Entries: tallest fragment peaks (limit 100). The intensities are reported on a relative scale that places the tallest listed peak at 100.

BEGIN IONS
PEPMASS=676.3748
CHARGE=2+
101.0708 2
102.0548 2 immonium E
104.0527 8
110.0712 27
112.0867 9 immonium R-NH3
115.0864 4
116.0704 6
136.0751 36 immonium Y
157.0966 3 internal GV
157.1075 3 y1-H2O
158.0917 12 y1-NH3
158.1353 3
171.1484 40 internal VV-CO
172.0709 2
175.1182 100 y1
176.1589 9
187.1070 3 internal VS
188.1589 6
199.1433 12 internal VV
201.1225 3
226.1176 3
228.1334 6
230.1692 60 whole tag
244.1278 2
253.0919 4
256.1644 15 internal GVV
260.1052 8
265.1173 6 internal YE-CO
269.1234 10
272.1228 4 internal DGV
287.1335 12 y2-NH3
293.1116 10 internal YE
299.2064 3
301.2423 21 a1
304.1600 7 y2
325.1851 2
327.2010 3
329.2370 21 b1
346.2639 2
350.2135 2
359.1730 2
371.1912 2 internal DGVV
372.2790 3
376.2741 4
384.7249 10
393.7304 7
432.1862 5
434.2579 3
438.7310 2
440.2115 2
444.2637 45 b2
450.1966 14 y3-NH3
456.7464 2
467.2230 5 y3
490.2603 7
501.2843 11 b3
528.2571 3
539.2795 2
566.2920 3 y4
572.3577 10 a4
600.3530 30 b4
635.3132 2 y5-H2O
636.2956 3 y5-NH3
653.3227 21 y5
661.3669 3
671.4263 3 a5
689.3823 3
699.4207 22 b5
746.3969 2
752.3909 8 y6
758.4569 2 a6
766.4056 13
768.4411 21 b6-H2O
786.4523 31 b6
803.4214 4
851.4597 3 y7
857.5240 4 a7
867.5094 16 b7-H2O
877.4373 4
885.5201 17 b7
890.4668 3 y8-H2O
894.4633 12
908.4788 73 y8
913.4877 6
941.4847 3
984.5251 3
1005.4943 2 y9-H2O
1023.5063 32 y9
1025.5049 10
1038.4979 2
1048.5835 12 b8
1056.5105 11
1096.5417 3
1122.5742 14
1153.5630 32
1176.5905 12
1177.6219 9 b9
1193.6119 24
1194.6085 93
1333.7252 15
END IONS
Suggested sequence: (+229.16)-VDGVVSVYER
Match probability: 0.99
PTMs: a TMT 6/10/11-plex tag on the N-terminus
Matched intensity: 64%
Bonds covered: 9 of 9
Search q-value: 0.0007
Protein: Microtubule-actin cross-linking factor 1 (NEMVEDRAFT_v1g189121, A7SF35)
Residues the ladder does not order: none

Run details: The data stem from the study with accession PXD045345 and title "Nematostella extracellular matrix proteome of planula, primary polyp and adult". The sample was prepared from Nematostella vectensis. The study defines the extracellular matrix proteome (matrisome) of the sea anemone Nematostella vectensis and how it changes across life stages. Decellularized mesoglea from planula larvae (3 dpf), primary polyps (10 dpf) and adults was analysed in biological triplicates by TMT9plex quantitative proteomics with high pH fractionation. Proteolysis: trypsin. The instrument in this experiment was Q Exactive.